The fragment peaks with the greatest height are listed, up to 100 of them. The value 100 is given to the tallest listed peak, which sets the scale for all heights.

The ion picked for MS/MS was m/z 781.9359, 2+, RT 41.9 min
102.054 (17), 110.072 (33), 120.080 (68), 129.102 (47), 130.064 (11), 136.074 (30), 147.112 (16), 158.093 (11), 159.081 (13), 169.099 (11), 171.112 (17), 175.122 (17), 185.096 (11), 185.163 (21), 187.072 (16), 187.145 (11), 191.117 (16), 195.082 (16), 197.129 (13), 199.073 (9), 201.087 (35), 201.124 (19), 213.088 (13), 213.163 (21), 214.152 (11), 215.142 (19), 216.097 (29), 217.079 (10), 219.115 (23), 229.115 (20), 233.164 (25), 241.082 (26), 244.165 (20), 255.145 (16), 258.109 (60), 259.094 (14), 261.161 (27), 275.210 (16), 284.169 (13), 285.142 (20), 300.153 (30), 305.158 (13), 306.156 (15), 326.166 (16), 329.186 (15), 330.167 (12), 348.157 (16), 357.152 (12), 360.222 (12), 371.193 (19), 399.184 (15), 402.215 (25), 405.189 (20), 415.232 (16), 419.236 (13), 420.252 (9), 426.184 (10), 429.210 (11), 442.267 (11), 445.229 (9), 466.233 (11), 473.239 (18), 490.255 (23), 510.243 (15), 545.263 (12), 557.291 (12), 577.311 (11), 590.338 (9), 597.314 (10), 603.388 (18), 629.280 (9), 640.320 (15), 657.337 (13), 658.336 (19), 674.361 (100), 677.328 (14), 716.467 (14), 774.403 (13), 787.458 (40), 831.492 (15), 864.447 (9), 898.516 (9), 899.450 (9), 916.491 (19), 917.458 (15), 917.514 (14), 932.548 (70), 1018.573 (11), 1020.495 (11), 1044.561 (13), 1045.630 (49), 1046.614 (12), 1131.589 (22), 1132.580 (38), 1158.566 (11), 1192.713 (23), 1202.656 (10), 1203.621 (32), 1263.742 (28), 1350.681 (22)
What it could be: {"IGEAFLTDLSQLKK": "90%"}
Chemical formula: C71H119N17O22; Precursor mass error: -9.2 ppm; Intensity explained: 28%; Backbone bonds with an ion: 10 of 13; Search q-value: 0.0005; From protein: Alpha-1,4 glucan phosphorylase (PYGB, G1SIB9); Protein positions: 496-509; Species: Oryctolagus cuniculus; Stretches of unproven order: I1-G2, S10-L12
Identified fragments: 102.054 E immonium | 120.080 F immonium | 129.102 y1-H2O | 147.112 y1 | 171.112 b2 | 258.109 int GEA | 275.210 y2 | 300.153 b3 | 330.167 int LTD | 348.157 int EAF | 371.193 b4 | 442.267 int LSQL | 603.388 y5 | 716.467 y6 | 831.492 y7 | 932.548 y8 | 1045.630 y9 | 1158.566 b11-NH3 | 1192.713 y10 | 1263.742 y11
Likely co-fragmented peptide: VLFASQEIPASPFR (2+, m/z 781.42): 175.122 y1 | 577.311 y5 | 674.361 y6 | 916.491 y8 | 1131.589 y10

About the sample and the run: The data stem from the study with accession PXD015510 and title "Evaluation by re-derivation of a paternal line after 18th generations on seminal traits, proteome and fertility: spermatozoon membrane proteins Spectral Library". The sample derives from Oryctolagus cuniculus cuniculus. Experimental condition: strain: paternal line R; material: spermatozoa. The enzyme used for digestion was trypsin. Tandem mass spectra were obtained on TripleTOF 5600.